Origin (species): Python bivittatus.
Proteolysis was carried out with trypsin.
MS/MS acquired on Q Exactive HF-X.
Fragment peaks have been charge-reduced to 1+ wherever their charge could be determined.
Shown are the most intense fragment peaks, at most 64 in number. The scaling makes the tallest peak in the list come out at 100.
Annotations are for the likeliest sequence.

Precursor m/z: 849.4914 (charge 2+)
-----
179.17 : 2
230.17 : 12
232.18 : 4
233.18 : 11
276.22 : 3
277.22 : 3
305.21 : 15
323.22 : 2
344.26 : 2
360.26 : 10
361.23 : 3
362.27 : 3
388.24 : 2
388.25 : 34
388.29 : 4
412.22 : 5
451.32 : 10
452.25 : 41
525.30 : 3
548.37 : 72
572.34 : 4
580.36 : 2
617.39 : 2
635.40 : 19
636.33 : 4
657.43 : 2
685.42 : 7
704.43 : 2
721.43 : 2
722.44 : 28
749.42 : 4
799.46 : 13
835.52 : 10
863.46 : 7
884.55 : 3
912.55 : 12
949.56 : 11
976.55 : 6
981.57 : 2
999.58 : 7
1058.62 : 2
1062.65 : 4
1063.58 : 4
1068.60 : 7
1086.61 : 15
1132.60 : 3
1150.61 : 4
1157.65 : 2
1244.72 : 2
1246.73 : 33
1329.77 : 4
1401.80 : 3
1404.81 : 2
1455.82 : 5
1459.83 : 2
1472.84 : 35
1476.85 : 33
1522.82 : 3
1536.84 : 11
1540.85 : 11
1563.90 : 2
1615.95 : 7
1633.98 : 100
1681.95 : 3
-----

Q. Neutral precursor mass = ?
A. Applying (m/z − 1.00728) × 2 yields 1696.968 Da.

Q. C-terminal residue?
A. Residue: lysine (K).

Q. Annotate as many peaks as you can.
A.
mz,ion
305.21,whole tag
412.22,internal PSLN
451.32,y1
452.25,b1
525.30,internal PSLNI
548.37,y2
572.34,b3-CH4SO
617.39,y3-H2O
635.40,y3
636.33,b3
685.42,b4-CH4SO
704.43,y4-H2O
721.43,a4
722.44,y4
749.42,b4
799.46,b5-CH4SO
835.52,y5
863.46,b5
912.55,b6-CH4SO
949.56,y6
976.55,b6
999.58,b7-CH4SO
1062.65,y7
1063.58,b7
1086.61,b8-CH4SO
1132.60,b8-H2O
1150.61,b8
1246.73,y9

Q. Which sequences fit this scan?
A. (tmtpro)-M(ox)PSLNISSPK(tmtpro)
Confidence in the match: 99%

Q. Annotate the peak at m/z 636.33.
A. The peak at m/z 636.33 is b3: the first 3 residues (MPS), charge 1+.